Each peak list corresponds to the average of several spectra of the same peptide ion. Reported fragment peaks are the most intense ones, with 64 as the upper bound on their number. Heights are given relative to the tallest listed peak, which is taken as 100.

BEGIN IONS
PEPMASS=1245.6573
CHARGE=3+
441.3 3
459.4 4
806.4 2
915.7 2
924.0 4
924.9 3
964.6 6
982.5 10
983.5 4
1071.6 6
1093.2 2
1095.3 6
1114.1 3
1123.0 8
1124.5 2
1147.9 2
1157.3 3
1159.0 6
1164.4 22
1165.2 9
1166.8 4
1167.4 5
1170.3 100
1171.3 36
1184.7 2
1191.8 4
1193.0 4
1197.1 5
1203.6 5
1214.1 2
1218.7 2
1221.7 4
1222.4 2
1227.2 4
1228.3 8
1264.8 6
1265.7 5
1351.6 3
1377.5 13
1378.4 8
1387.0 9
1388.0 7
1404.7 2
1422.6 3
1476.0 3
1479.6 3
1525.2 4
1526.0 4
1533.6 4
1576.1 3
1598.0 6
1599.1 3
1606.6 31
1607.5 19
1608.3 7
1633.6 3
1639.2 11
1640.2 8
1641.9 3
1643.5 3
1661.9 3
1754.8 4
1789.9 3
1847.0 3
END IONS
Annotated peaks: 459.4 -> y5 | 982.5 -> y10 | 1264.8 -> y13 +PGK | 1351.6 -> y14 +S | 1847.0 -> y19 | 924.0 -> y19(2+) | 1123.0 -> y23(2+) | 1606.6 -> y33(2+) | 1170.3 -> y36(3+) +PQA | 1639.2 -> b33(2+) | 441.3 -> y5-18 | 1661.9 -> y17-17 | 1164.4 -> y36-17(3+) or y36-18(3+) | 1377.5 -> b28(2+) or y28-18(2+) | 983.5 -> y10 M+1 | 1265.7 -> y13 M+1
Suggested sequence: VKPQAPGTGKPSQQSPAQTPAQQASPGKPVAQQPGSAK, fairly confident, 90%
PTMs: none; Chemical formula: C160H264N50O53; Calculated monoisotopic mass: 3733.9500 Da; Intensity explained: 48%; Bonds covered: 8 of 37; From protein: Protein piccolo (Pclo, Q9JKS6); Protein's organism: Rattus norvegicus

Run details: Source species: Rattus norvegicus. Which fragmentation method? CID. Low-resolution MS/MS; allow 0.5 m/z on fragment masses.